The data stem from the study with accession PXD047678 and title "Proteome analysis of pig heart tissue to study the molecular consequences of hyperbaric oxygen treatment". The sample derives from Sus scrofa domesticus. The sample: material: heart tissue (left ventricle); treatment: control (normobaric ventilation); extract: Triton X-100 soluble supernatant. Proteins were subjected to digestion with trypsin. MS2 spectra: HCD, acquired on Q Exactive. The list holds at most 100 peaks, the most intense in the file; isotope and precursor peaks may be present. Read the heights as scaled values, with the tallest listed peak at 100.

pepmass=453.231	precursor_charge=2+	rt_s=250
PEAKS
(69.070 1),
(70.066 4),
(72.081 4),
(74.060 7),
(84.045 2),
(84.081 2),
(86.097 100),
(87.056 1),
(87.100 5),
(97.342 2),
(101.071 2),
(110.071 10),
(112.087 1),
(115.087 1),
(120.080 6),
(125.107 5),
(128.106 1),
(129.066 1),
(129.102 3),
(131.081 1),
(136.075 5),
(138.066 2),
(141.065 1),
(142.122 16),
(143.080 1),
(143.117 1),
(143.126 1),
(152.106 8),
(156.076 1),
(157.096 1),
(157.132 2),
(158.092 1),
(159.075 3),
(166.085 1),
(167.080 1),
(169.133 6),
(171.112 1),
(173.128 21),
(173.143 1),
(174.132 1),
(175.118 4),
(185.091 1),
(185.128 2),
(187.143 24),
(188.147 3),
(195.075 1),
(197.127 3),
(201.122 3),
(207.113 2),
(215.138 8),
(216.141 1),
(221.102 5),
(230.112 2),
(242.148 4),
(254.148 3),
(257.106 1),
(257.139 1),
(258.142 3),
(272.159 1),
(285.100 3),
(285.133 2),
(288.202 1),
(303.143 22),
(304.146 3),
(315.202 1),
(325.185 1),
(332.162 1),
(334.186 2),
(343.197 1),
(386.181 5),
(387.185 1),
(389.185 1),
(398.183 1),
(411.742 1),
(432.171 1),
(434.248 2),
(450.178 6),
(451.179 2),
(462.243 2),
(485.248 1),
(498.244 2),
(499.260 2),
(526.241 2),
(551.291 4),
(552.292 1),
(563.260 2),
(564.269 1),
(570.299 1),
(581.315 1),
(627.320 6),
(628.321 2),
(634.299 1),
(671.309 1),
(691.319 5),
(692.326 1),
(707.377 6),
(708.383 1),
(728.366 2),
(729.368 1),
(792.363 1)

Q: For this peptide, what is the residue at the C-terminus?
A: The residue is phenylalanine (F).

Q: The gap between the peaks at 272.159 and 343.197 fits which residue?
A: Observed difference: 71.038. Matching residue: alanine (A). Residue mass: 71.037.

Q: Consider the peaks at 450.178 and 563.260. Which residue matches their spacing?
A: The gap equals 113.082 and corresponds to leucine or isoleucine (L/I), which has a residue mass of 113.084.

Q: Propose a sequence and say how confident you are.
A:
#1 LTGAIM[+15.9949]HF: 98%

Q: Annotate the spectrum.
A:
imm. T 74.060
imm. L/I 86.097
imm. L/I+i 87.100
int. GA-CO 101.071
imm. H 110.071
imm. F 120.080
int. GA 129.066
int. TG-CO 131.081
int. TG-H2O 141.065
int. AI-CO 157.132
int. TG 159.075
y1 166.085
int. AI 185.128
a2 187.143
a2+i 188.147
b2-H2O 197.127
b2 215.138
b2+i 216.141
int. TGA 230.112
int. GAI 242.148
b3-H2O 254.148
int. M[+15.9949]H-CO 257.106
b3 272.159
int. M[+15.9949]H 285.100
y2-H2O 285.133
y2 303.143
y2+i 304.146
a4 315.202
b4-H2O 325.185
int. AIM[+15.9949] 332.162
b4 343.197
y3-CH4SO 386.181
y3-CH4SO+i 387.185
int. GAIM[+15.9949] 389.185
int. IM[+15.9949]H 398.183
y3-H2O 432.171
y3 450.178
y3+i 451.179
y4-CH4SO 499.260
y4 563.260
y5-CH4SO 570.299
y6-CH4SO 627.320
y6-CH4SO+i 628.321
y5 634.299
y6 691.319
y6+i 692.326
y7-CH4SO 728.366
y7-CH4SO+i 729.368
y7 792.363